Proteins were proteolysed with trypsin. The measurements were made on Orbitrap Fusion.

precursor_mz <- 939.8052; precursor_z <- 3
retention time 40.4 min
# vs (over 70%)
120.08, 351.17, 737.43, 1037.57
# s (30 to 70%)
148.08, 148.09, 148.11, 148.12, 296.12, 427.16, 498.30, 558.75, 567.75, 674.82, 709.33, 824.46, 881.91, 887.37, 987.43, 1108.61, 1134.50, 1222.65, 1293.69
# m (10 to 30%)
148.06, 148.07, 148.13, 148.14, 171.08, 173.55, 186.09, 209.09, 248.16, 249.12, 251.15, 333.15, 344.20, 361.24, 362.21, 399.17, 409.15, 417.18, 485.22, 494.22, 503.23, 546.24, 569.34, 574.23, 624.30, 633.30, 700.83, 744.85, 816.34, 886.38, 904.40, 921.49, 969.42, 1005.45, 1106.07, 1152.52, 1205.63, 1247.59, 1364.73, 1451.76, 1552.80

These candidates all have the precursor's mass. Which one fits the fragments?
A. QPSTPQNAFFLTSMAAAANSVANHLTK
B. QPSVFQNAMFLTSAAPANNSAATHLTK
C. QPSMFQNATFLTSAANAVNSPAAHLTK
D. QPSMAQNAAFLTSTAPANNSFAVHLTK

Option: C; peptide: QPSMFQNATFLTSAANAVNSPAAHLTK.

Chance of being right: 0.99
Peak labels:
mz,ion
120.08,imm(F)
186.09,int(NA)
209.09,b2-NH3
248.16,y2
249.12,int(TF)
251.15,int(HL)
296.12,b3-NH3
344.20,int(TFL-H2O)
361.24,y3
362.21,int(TFL)
427.16,b4-NH3
498.30,y4
569.34,y5
574.23,b5-NH3
737.43,y7
816.34,b7-NH3
824.46,y8
886.38,b8-H2O
887.37,b8-NH3
904.40,b8
987.43,b9-H2O
1005.45,b9
1037.57,y10
1108.61,y11
1134.50,b10-H2O
1152.52,b10
1205.63,y12-NH3
1222.65,y12
1247.59,b11-H2O
1293.69,y13
1364.73,y14
1451.76,y15
1552.80,y16